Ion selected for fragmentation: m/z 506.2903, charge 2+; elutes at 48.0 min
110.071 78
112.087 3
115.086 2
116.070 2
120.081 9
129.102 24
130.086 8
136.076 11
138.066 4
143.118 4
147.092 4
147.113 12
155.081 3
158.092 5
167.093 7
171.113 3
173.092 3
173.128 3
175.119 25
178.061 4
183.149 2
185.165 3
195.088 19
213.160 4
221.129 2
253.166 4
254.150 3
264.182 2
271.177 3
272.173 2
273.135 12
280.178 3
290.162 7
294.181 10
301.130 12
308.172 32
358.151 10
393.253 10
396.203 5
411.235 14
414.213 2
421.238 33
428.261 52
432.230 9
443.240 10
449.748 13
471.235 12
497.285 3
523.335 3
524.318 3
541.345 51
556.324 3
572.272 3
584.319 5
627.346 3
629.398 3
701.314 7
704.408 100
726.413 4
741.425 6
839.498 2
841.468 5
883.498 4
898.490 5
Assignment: LGHYLPGVR
Match probability: 99%
Elemental formula: C47H74N14O11
Calculated mass: 1010.5661 Da
Intensity explained: 77%
Precursor neutral mass: 1010.566 Da
Residues whose order the peaks leave open: P6-V8
Peaks accounted for: 110.07 imm(H), 112.09 imm(R-NH3), 136.08 imm(Y), 143.12 a2+, 155.08 internal PG, 158.09 y1-NH3+, 167.09 internal GH-CO, 171.11 b2+, 175.12 y1+, 195.09 internal GH, 254.15 internal PGV, 271.18 y5++, 273.14 internal HY-CO, 280.18 a3+, 290.16 b3-H2O+, 301.13 internal HY, 308.17 b3+, 358.15 internal GHY, 411.24 y4-NH3+, 414.21 internal HYL, 421.24 y7++, 428.26 y4+, 443.24 a4+, 449.75 y8++, 471.24 b4+, 497.29 precursor-H2O++, 524.32 y5-NH3+, 541.35 y5+, 556.32 a5+, 584.32 b5+, 704.41 y6+, 841.47 y7+, 898.49 y8+

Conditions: The sample was digested using trypsin. Fragmentation was carried out by HCD, with Orbitrap Exploris 480 as the instrument.